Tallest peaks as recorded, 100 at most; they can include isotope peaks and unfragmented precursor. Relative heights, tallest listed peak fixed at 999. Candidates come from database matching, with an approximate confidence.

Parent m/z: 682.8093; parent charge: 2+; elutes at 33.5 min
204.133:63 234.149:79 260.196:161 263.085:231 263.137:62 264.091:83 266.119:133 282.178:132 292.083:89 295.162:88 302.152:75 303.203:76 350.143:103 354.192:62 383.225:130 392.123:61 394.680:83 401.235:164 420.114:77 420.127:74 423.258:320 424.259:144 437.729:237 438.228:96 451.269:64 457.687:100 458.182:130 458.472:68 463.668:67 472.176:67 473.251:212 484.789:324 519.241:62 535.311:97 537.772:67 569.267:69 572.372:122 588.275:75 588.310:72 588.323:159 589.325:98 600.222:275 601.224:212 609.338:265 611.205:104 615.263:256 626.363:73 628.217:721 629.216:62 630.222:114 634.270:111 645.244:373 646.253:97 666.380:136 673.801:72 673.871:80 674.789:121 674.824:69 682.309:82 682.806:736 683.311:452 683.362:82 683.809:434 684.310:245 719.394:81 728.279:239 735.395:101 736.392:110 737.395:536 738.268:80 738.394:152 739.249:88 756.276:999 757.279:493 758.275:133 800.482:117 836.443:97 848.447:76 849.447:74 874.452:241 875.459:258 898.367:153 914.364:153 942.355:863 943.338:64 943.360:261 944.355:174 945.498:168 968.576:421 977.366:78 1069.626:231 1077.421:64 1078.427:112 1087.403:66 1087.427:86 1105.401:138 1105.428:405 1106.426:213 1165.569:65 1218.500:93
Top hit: C(pyrocam)FEAHQWYLK, probability 75%
Precursor neutral mass: 1363.604 Da
Peak assignments: y2 (260.196), y3 (423.258), y4 (609.338), y5 (737.395), y6 (874.452), y6 2+ (437.729), y7 (945.498), y7 2+ (473.251), y8 2+ (537.772), b3 (420.127), b5 (628.217), b6 (756.276), b7 (942.355), b8 (1105.428), b9 (1218.500), b6-H2O (738.268), b6-NH3 (739.249), b8-H2O (1087.403), a2 (263.085), a3 (392.123), a5 (600.222), a6 (728.279), a7 (914.364), a8 (1077.421), p-H2O 2+ (673.801), p 2+ (682.806), int HQWY (615.263), a2 iso1 (264.091), y3 iso1 (424.259), y6 2+ iso1 (438.228), a5 iso1 (601.224), b5 iso1 (629.216), p 2+ iso1 (683.311), p 2+ iso2 (683.809), p 2+ iso3 (684.310), y5 iso1 (738.394), b6 iso1 (757.279), y6 iso1 (875.459), b7 iso1 (943.360), b7 iso2 (944.355), b8 iso1 (1106.426)

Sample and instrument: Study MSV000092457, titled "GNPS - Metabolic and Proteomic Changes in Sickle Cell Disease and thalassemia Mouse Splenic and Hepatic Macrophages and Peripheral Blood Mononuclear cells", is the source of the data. Sampled organism(s): Mus musculus. Sample details: material: spleen macrophages; health: beta-thalassemia; genotype: Hbbth3/+ (heterozygous beta1/beta2 globin deletion). The digestion used trypsin. Measurements were performed with timsTOF Pro 2 as the instrument.